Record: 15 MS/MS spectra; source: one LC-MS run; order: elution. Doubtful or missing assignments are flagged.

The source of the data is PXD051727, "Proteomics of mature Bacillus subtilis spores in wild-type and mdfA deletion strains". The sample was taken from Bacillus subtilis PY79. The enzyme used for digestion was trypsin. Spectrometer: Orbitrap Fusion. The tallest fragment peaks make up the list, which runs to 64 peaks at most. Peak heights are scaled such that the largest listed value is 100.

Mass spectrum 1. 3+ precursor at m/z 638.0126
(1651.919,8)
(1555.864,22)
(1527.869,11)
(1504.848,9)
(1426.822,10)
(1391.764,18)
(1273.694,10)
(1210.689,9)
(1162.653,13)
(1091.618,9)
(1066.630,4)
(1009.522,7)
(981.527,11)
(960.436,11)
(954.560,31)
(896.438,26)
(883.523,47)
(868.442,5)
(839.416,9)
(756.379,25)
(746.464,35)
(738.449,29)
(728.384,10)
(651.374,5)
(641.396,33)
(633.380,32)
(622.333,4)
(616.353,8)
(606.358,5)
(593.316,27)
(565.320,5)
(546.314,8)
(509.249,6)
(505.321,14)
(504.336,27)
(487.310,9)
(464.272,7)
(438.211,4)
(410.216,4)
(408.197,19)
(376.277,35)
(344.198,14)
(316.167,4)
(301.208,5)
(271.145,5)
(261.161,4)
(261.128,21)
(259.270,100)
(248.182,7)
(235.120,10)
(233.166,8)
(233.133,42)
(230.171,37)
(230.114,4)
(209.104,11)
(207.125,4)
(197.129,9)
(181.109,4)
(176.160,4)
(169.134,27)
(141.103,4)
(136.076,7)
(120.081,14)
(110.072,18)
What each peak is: y1 +K[+229.1629] at 376.28, y2 +E at 505.32, y3 +Q at 633.38, y4 +L at 746.46, y5 +H at 883.52, y6 +A at 954.56, y7 +H at 1091.62, y7++ at 546.31, y8 +A at 1162.65, y10 +TQ at 1391.76, y11 +I at 1504.85, y12 +F at 1651.92, b2 +M[+15.9949]L at 261.13, b3 +F at 408.20, b5 +IT at 622.33, y2-H2O at 487.31, y3-NH3 at 616.35, y9-NH3 at 1273.69, b2-CH4SO at 197.13, b3-CH4SO at 344.20, a2 at 233.13, AH-CO internal at 181.11, AH internal at 209.10, TQ internal at 230.11, LF-CO internal at 233.17, LF internal at 261.16, TQAH internal at 438.21, imm H at 110.07, imm F at 120.08, tag ion at 230.17
Candidate peptides:
  M[+15.9949]LFITQAHAHLQEK[+229.1629] 0.99
Formula: C83[13C]4H139N22[15N]O23S
Bond coverage: 12 of 13
Neutral mass: 1911.016 Da

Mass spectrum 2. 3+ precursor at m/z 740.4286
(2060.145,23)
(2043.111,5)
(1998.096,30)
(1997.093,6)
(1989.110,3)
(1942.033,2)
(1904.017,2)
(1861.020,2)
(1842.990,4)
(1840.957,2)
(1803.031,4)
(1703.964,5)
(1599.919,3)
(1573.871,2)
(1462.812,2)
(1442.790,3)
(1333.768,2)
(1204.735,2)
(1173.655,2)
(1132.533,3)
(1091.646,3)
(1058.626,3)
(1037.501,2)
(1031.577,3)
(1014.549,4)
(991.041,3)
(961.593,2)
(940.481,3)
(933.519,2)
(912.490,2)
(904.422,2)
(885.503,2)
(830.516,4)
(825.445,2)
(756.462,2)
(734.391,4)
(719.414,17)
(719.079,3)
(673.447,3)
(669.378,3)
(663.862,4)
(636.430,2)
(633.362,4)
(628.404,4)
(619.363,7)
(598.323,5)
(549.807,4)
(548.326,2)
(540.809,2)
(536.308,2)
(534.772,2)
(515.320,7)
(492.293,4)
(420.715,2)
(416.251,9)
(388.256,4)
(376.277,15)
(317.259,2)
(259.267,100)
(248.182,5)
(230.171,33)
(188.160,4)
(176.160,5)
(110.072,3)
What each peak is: y1 +K[+229.1629] at 376.28, y3 +GD at 548.33, y4 +A at 619.36, y5 +D at 734.39, y6 +K[+229.1629] at 1091.65, y7 +I at 1204.74, y8 +E at 1333.77, y9 +E at 1462.81, y11 +IQ at 1703.96, y12 +V at 1803.03, b1 +[+229.1629]-W at 416.25, b2 +V at 515.32, b3 +I at 628.40, b4 +Q at 756.46, b5 +E at 885.50, b6 +E at 1014.55, b9 +IK[+229.1629]D at 1599.92, b12 +AGD at 1842.99, a1 at 388.26, tag ion at 230.17
Candidate peptides:
  [+229.1629]-WVIQEEIK[+229.1629]DAGDK[+229.1629] selected as M+1 0.99
Formula: C92[13C]12H167N20[15N]3O29
Bond coverage: 11 of 12
Neutral mass: 2218.264 Da (M+1 peak)

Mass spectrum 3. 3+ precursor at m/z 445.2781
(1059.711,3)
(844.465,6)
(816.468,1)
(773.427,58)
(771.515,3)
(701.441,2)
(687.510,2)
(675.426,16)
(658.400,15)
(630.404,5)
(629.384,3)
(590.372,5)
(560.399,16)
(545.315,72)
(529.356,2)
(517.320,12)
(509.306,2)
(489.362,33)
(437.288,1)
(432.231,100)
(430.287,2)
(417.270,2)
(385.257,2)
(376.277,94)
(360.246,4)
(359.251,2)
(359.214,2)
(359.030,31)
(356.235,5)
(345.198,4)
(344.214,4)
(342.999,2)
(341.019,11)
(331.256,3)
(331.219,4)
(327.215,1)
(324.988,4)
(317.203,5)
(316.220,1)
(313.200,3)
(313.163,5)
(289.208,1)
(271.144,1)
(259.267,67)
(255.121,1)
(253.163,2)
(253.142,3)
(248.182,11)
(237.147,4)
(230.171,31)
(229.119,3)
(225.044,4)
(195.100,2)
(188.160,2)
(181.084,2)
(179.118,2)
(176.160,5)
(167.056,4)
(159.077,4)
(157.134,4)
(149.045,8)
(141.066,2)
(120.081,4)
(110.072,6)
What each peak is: y1 +K[+229.1629] at 376.28, y2 +I at 489.36, y3 +A at 560.40, y4 +D at 675.43, b1 +[+229.1629]-S at 317.20, b2 +D at 432.23, b3 +L at 545.32, b4 +L at 658.40, b5 +D at 773.43, b6 +A at 844.47, y1-NH3 at 359.25, a1 at 289.21, a3 at 517.32, a4 at 630.40, a6 at 816.47, DL internal at 229.12, tag ion at 230.17
Candidate peptides:
  [+229.1629]-SDLLDAIK[+229.1629] selected as M+1 0.99
Formula: C54[13C]8H107N11[15N]2O18
Bond coverage: 7 of 7
Neutral mass: 1332.812 Da (M+1 peak)

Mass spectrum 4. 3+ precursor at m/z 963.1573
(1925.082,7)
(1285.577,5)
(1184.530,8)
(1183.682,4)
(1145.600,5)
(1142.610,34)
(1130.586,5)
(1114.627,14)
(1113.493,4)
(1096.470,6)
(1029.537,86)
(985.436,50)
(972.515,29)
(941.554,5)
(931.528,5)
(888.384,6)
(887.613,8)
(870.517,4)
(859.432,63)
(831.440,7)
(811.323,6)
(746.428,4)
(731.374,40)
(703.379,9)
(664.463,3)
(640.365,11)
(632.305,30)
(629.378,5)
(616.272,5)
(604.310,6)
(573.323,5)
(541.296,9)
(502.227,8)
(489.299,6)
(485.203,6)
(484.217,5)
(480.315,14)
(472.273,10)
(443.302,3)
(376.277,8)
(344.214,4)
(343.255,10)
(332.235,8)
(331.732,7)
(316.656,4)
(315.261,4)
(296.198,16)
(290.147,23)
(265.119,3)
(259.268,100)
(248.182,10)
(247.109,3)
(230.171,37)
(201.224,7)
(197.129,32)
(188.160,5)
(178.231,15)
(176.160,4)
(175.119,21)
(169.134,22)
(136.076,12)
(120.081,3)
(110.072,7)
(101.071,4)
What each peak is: y1 +R at 175.12, y2 +D at 290.15, y4 +PD at 502.23, y5 +N at 616.27, y8 +GSQ at 888.38, y9 +P at 985.44, y10 +Q at 1113.49, y11 +A at 1184.53, y12 +T at 1285.58, b1 +[+229.1629]-N at 344.21, b2 +Q at 472.27, b3 +C[+57.0215] at 632.31, b4 +V at 731.37, b5 +Q at 859.43, b6 +L at 972.52, b7 +G at 1029.54, y4-H2O at 484.22, y4-NH3 at 485.20, y10-NH3 at 1096.47, a3 at 604.31, a4 at 703.38, a5 at 831.44, PV-CO internal at 169.13, PV internal at 197.13, YT-H2O internal at 247.11, YT internal at 265.12, PVV internal at 296.20, imm Q at 101.07, imm Y at 136.08, tag ion at 230.17
Candidate peptides:
  [+229.1629]-NQC[+57.0215]VQLGIPVVYTAQPGSQNPDDR selected as M+2 0.99
Formula: C120[13C]4H198N35[15N]O41S
Bond coverage: 16 of 23
Neutral mass: 2886.450 Da (M+2 peak)

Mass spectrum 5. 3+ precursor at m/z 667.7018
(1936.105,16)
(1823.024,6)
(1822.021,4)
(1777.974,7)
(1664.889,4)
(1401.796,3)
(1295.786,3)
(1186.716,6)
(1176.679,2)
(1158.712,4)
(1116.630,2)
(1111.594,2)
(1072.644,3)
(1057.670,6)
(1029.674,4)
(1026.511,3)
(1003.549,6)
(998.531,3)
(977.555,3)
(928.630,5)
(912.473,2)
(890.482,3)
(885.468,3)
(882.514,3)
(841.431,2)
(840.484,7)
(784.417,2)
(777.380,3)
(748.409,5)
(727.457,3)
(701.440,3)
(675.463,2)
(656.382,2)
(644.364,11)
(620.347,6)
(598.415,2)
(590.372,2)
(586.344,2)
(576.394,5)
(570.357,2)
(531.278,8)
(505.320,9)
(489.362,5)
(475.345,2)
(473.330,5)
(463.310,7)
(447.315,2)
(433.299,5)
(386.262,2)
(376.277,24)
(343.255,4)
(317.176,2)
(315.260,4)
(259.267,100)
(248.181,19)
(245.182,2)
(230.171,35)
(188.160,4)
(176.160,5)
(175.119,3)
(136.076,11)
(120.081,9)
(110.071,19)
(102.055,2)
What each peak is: y1 +K[+229.1629] at 376.28, y2 +E at 505.32, y3 +N[+0.9840] at 620.35, y4 +Q at 748.41, y5 +H at 885.47, b2 +[+229.1629]-WD at 531.28, b3 +I at 644.36, b5 +PV at 840.48, b6 +Y at 1003.55, b7 +L at 1116.63, y11-H2O++ at 784.42, imm E at 102.06, imm H at 110.07, imm Y at 136.08, tag ion at 230.17
Candidate peptides:
  [+229.1629]-WDIPVYLHQN[+0.9840]EK[+229.1629] 0.98
Formula: C88[13C]8H143N19[15N]2O25
Bond coverage: 9 of 11
Neutral mass: 2000.084 Da

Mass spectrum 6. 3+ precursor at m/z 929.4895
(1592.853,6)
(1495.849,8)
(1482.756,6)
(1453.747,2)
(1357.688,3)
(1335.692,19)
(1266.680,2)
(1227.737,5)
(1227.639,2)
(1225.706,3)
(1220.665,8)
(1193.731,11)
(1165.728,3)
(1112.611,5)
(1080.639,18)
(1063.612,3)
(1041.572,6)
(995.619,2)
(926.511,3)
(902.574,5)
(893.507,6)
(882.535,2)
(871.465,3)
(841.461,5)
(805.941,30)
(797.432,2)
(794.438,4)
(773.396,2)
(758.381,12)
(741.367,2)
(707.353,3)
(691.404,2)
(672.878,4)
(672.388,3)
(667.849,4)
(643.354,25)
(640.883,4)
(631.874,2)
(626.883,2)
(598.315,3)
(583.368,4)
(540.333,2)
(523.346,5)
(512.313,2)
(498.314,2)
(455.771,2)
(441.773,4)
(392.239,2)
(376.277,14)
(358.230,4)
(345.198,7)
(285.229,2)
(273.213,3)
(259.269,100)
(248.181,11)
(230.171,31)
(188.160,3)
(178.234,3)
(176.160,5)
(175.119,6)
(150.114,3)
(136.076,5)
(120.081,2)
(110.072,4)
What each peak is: y1 +R at 175.12, y6 at 707.35, b1 +[+229.1629]-N[+0.9840] at 345.20, b6++ at 455.77, b7++ +L at 512.31, b8 +G at 1080.64, b9 +I at 1193.73, b10++ +S at 640.88, b11++ +T at 691.40, b12 +N at 1495.85, b13++ +D at 805.94, b14++ +A at 841.46, b16++ +LG at 926.51, y6-CH4SO at 643.35, y7-CH4SO at 758.38, y8-CH4SO at 871.47, y10-CH4SO at 1041.57, y11-CH4SO at 1112.61, y12-CH4SO at 1227.64, b3-NH3 at 598.32, b5-NH3 at 794.44, b6-NH3 at 893.51, b8-NH3 at 1063.61, b10-H2O++ at 631.87, b13-H2O at 1592.85, b13-NH3++ at 797.43, a9 at 1165.73, tag ion at 230.17
Candidate peptides:
  [+229.1629]-N[+0.9840]NRPVVLGISTNDALGLN[+0.9840]GTNLM[+15.9949]R 0.80
  [+229.1629]-NN[+0.9840]RPVVLGISTNDALGLN[+0.9840]GTNLM[+15.9949]R 0.10
Neutral mass: 2785.447 Da

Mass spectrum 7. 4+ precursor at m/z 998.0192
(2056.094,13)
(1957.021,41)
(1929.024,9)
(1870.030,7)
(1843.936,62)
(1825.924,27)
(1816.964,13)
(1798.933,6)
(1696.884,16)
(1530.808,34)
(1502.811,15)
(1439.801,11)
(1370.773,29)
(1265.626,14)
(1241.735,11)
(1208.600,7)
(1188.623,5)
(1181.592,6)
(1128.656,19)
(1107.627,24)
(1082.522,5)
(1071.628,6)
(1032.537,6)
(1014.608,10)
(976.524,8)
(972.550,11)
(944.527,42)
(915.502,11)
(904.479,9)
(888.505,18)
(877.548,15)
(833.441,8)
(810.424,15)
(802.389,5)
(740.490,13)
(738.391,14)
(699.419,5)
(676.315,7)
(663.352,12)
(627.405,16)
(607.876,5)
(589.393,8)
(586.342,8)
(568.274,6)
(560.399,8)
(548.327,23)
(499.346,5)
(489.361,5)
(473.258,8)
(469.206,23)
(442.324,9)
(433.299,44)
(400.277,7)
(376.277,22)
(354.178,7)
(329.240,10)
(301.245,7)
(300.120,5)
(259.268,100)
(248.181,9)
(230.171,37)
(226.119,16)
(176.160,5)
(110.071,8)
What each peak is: y1 +K[+229.1629] at 376.28, y2 +G at 433.30, y3 +N[+0.9840] at 548.33, y4 +D at 663.35, y5 +F at 810.42, y9 at 1208.60, y10 +G at 1265.63, b2 +[+229.1629]-AV at 400.28, b3 +V at 499.35, b4 +Q at 627.41, b5 +I at 740.49, b6 +H at 877.55, b7 +H at 1014.61, b8 +G at 1071.63, b9 +G at 1128.66, b10 +I at 1241.74, b11 +E at 1370.77, b12 +C[+57.0215] at 1530.81, b15 +PSE at 1843.94, b16 +L at 1957.02, b17 +V at 2056.09, b14-H2O at 1696.88, b15-H2O at 1825.92, a12 at 1502.81, a16 at 1929.02, PQ internal at 226.12, PSD internal at 300.12, PQQ internal at 354.18, PQQD internal at 469.21, PQQDV internal at 568.27, imm H at 110.07, tag ion at 230.17
Candidate peptides:
  [+229.1629]-AVVQIHHGGIEC[+57.0215]PSELVPQQDVVGPSDVFDN[+0.9840]GK[+229.1629] selected as M+2 0.90
Formula: C169[13C]8H278N44[15N]2O56S
Bond coverage: 21 of 32
Neutral mass: 3988.048 Da (M+2 peak)

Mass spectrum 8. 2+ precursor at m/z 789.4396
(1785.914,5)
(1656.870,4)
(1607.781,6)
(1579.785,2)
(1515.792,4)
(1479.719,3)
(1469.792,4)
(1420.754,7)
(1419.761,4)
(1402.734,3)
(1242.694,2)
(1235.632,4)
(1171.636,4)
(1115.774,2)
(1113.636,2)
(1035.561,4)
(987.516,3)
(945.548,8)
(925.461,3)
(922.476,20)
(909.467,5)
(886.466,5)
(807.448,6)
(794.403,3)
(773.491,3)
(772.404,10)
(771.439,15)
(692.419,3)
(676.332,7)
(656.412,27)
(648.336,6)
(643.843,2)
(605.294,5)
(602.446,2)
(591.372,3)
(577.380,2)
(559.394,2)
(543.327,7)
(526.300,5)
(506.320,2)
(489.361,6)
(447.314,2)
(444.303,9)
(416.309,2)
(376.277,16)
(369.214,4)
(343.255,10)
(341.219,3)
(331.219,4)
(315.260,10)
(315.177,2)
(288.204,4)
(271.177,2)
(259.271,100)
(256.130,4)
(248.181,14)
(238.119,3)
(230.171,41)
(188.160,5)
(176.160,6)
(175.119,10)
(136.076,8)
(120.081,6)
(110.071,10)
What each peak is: y1 +R at 175.12, y2 +I at 288.20, y5 +PSA at 543.33, y6 +I at 656.41, y7 +D at 771.44, y8 +N[+0.9840] at 886.47, y9 +T at 987.52, y11 +TF at 1235.63, b1 +[+229.1629]-L at 343.26, b2 +T at 444.30, b3 +F at 591.37, b4 +T at 692.42, b5 +N[+0.9840] at 807.45, b6 +D at 922.48, b7 +I at 1035.56, y2-NH3 at 271.18, y5-NH3 at 526.30, a1 at 315.26, a2 at 416.31, PSA-H2O internal at 238.12, PSA internal at 256.13, IPSA internal at 369.21, imm F at 120.08, tag ion at 230.17
Candidate peptides:
  [+229.1629]-LTFTN[+0.9840]DIPSAIR 0.99
Formula: C68[13C]4H117N16[15N]O22
Bond coverage: 9 of 11
Neutral mass: 1576.865 Da

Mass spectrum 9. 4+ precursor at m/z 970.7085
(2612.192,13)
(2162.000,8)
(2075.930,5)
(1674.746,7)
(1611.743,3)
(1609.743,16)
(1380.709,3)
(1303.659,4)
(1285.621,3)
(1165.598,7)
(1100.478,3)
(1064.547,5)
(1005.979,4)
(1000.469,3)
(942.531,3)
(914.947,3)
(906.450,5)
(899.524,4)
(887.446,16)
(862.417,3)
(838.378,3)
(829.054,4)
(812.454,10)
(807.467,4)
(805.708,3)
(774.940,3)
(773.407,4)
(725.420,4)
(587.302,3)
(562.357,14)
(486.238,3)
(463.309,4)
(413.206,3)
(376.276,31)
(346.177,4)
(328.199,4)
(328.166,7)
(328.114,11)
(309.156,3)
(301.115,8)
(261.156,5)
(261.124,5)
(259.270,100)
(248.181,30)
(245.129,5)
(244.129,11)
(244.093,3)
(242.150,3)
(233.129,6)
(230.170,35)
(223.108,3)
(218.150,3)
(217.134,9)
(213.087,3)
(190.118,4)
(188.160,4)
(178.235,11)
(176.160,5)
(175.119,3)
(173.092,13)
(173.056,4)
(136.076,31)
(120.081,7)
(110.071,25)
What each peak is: y1 +K[+229.1629] at 376.28, y2 +W at 562.36, y3 +Y at 725.42, y4 +S at 812.45, y9 at 1380.71, b3 +[+229.1629]-NEN at 587.30, b5 +VS at 773.41, b6 +N at 887.45, b12 at 1674.75, PDD internal at 328.11, imm H at 110.07, imm Y at 136.08, tag ion at 230.17
Candidate peptides:
  [+229.1629]-NENVSNPM[+15.9949]QHYDLSEAPYYPDDLQSYWK[+229.1629] selected as M+2 0.85
Formula: C168[13C]8H251N39[15N]2O56S
Bond coverage: 9 of 27
Neutral mass: 3878.805 Da (M+2 peak)

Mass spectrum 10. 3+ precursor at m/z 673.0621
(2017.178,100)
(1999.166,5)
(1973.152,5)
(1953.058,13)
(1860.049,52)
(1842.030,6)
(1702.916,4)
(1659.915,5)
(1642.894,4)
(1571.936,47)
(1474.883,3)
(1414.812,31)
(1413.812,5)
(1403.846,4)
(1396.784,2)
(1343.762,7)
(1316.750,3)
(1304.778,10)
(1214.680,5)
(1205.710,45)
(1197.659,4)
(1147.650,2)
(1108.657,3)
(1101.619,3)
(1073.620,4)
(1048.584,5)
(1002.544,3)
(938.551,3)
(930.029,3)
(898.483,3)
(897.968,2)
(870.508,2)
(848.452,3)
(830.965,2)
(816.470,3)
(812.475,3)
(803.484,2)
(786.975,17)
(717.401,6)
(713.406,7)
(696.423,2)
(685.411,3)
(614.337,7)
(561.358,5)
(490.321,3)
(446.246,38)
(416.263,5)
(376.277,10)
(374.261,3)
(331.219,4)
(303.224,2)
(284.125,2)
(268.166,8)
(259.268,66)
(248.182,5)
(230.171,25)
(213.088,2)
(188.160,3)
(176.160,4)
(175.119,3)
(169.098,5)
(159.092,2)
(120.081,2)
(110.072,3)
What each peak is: -
Candidate peptides: not identified
Neutral mass: 2016.164 Da

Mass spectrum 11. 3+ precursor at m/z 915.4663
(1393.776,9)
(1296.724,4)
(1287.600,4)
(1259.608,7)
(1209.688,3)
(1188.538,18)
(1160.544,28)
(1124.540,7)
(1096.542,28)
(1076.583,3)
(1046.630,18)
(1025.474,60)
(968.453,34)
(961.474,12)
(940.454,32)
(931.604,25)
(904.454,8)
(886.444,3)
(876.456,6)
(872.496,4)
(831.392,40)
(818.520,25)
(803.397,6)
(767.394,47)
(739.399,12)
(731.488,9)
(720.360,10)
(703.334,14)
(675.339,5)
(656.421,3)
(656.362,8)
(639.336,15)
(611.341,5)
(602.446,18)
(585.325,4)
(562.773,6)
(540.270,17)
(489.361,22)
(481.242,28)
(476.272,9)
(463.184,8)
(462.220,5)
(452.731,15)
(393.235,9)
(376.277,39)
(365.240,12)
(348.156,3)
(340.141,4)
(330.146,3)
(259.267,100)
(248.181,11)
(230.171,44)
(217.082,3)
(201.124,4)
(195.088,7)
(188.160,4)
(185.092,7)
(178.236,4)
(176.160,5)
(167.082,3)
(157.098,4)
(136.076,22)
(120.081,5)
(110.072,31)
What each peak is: y1 +K[+229.1629] at 376.28, y2 +L at 489.36, y3 +L at 602.45, y4 +E at 731.49, y5 +S at 818.52, y6 +L at 931.60, y7 +N[+0.9840] at 1046.63, y8 +Y at 1209.69, y9 +S at 1296.72, y10 +P at 1393.78, b1 +[+229.1629]-Y at 393.24, b2 +M[+15.9949] at 540.27, b3 +Y at 703.33, b4 +Q at 831.39, b5 +H at 968.45, b6 +G at 1025.47, b7 +Y at 1188.54, b2-CH4SO at 476.27, b3-CH4SO at 639.34, b4-CH4SO at 767.39, b5-CH4SO at 904.45, b6-CH4SO at 961.47, b7-CH4SO at 1124.54, b8-CH4SO at 1287.60, a1 at 365.24, a3 at 675.34, a4 at 803.40, a5 at 940.45, a7 at 1160.54, PS-CO internal at 157.10, PS-H2O internal at 167.08, PS internal at 185.09, HG internal at 195.09, LS internal at 201.12, SE internal at 217.08, YPS-H2O internal at 330.15, YPS internal at 348.16, PSYN[+0.9840] internal at 463.18, imm H at 110.07, imm Y at 136.08, tag ion at 230.17
Candidate peptides:
  [+229.1629]-YM[+15.9949]YQHGYYPSYN[+0.9840]LSELLK[+229.1629] 0.99
Formula: C123[13C]8H188N24[15N]2O36S
Bond coverage: 17 of 17
Neutral mass: 2743.377 Da

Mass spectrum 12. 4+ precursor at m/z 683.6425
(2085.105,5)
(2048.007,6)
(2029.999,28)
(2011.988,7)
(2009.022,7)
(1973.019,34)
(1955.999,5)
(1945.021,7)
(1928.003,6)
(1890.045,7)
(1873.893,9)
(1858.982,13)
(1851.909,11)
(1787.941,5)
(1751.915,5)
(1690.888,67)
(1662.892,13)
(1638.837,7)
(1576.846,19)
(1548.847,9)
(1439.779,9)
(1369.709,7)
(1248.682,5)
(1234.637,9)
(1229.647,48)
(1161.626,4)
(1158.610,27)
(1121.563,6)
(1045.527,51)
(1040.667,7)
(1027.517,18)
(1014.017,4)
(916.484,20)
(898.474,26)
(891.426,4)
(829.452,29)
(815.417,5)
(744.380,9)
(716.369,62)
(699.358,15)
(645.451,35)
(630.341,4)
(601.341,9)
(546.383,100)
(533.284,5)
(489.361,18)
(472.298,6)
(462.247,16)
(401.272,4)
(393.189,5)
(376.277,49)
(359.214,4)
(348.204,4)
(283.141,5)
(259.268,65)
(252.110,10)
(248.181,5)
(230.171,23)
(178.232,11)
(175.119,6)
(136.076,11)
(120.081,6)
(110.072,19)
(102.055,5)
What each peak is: y1 +K[+229.1629] at 376.28, y2 +I at 489.36, y3 +G at 546.38, y4 +V at 645.45, y8 at 1040.67, b1 +[+229.1629]-E at 359.21, b2 +I at 472.30, b3 +E at 601.34, b4 +D at 716.37, b5 +I at 829.45, b6 +S at 916.48, b7 +E at 1045.53, b8 +L at 1158.61, b9 +A at 1229.65, b11 +PL at 1439.78, b12 +H at 1576.85, b13 +N at 1690.89, b14 +P at 1787.94, b15 +A at 1858.98, b16 +N at 1973.02, b6-H2O at 898.47, b7-H2O at 1027.52, b16-NH3 at 1956.00, a12 at 1548.85, a13 at 1662.89, a16 at 1945.02, HN internal at 252.11, NPA internal at 283.14, PLH internal at 348.20, PLHN internal at 462.25, PLHNPA internal at 630.34, imm E at 102.06, imm H at 110.07, tag ion at 230.17
Candidate peptides:
  [+229.1629]-EIEDISELAPLHNPANIVGIK[+229.1629] selected as M+1 0.98
Formula: C117[13C]8H206N28[15N]2O37
Bond coverage: 19 of 20
Neutral mass: 2730.541 Da (M+1 peak)

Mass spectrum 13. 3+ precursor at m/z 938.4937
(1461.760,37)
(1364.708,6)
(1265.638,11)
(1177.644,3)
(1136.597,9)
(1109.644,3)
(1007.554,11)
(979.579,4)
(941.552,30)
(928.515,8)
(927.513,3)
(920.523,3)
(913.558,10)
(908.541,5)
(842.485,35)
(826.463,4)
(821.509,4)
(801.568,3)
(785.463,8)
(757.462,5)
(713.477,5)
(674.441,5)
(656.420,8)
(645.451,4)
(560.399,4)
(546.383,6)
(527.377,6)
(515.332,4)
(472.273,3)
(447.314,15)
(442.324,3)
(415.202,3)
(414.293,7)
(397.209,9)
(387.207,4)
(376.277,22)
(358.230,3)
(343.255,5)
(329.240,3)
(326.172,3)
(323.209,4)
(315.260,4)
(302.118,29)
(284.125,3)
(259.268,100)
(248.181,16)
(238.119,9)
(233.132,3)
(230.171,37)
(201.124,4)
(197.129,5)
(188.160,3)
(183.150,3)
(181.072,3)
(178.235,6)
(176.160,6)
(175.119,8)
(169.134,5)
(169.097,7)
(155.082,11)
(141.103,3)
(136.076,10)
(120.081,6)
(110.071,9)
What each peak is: y1 +K[+229.1629] at 376.28, y2 +A at 447.31, y3 +I at 560.40, y4 +N at 674.44, y5 +F at 821.51, y6 +S at 908.54, y7 +A at 979.58, b1 +[+229.1629]-I at 343.26, b2 +A at 414.29, b3 +L at 527.38, b4 +E at 656.42, b5 +E at 785.46, b6 +G at 842.49, b7 +V at 941.55, b9 +PA at 1109.64, y9-CH4SO at 1177.64, a1 at 315.26, a7 at 913.56, PAID internal at 397.21, imm F at 120.08, imm Y at 136.08, tag ion at 230.17
Candidate peptides:
  [+229.1629]-IALEEGVPAIDAYN[+0.9840]M[+15.9949]ASFNIAK[+229.1629] selected as M+1 0.90
Formula: C121[13C]8H204N26[15N]2O39S
Bond coverage: 15 of 21
Neutral mass: 2812.459 Da (M+1 peak)

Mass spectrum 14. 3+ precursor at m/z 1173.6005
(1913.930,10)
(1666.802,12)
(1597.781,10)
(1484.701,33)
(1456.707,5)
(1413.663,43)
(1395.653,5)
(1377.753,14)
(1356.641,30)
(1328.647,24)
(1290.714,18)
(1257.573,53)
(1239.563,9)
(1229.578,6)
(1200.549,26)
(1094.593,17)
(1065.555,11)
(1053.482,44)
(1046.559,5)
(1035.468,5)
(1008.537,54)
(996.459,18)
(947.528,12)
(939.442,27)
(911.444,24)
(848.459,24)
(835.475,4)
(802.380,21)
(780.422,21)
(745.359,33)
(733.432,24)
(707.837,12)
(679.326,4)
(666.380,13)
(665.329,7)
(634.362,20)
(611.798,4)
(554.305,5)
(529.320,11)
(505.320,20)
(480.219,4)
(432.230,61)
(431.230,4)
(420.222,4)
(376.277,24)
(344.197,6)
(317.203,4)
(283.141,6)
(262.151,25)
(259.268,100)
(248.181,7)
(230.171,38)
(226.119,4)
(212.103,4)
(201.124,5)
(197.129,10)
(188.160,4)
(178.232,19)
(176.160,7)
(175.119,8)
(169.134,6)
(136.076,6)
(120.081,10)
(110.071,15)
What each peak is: y1 +K[+229.1629] at 376.28, y2 +E at 505.32, y3 +E at 634.36, y4 +V at 733.43, y5 +D at 848.46, y6 +V at 947.53, y7 +F at 1094.59, y9 +PV at 1290.71, y10 +S at 1377.75, b1 +[+229.1629]-S at 317.20, b2 +D at 432.23, b5 +PTD at 745.36, b6 +G at 802.38, b7 +H at 939.44, b8 +G at 996.46, b9 +G at 1053.48, b10 +F at 1200.55, b11 +G at 1257.57, b12 +V at 1356.64, b13 +G at 1413.66, b14 +A at 1484.70, b15 +L at 1597.78, y16-NH3++ at 1008.54, b9-H2O at 1035.47, b11-H2O at 1239.56, b13-H2O at 1395.65, b16-H2O at 1666.80, a7 at 911.44, a11 at 1229.58, a12 at 1328.65, a14 at 1456.71, PV-CO internal at 169.13, PV internal at 197.13, LS internal at 201.12, PVF internal at 344.20, SPVF internal at 431.23, imm H at 110.07, imm F at 120.08, tag ion at 230.17
Candidate peptides:
  [+229.1629]-SDPTDGHGGFGVGALSLDNISPVFVDVEEK[+229.1629] selected as M+2 0.75
  [+229.1629]-SDPTDGHGGFGVGALSLDN[+0.9840]ISPVFVDVEEK[+229.1629] selected as M+1 0.20
Neutral mass: 3517.780 Da (M+2 peak)

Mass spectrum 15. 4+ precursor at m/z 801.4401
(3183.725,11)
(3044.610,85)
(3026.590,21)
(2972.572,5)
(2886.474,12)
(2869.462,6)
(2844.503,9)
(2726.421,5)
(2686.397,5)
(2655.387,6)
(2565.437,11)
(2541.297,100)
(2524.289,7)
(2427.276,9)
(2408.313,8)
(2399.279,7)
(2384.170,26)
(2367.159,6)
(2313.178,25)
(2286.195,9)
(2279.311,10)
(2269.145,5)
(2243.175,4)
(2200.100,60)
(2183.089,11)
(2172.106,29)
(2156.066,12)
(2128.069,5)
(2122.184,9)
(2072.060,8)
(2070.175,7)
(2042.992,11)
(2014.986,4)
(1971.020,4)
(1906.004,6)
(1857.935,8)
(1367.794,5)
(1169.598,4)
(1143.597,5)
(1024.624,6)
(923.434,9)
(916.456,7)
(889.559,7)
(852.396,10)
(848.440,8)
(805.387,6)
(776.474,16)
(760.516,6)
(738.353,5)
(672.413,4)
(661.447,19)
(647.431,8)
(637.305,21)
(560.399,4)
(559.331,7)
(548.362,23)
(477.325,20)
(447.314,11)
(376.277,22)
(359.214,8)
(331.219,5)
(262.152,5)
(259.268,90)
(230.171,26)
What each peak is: y1 +K[+229.1629] at 376.28, y2 +T at 477.33, y3 +A at 548.36, y4 +L at 661.45, y5 +D at 776.47, y6 +L at 889.56, y14 at 2070.18, b1 +[+229.1629]-E at 359.21, b3 +YD at 637.31, b4 +T at 738.35, b5 +N at 852.40, b6 +A at 923.43, b12 at 1857.94, b13 +L at 1971.02, b14 +T at 2072.06, b17 +ELL at 2427.28, b19 +DL at 2655.39, b20 +A at 2726.42, b15-H2O at 2183.09, b18-H2O at 2524.29, a1 at 331.22, a17 at 2399.28, tag ion at 230.17
Candidate peptides:
  [+229.1629]-EYDTNAPISK[+229.1629]EELTELLDLATK[+229.1629], carrying a sodium ion in place of a proton (+21.982 Da) at an undetermined site 0.90
Neutral mass: 3201.731 Da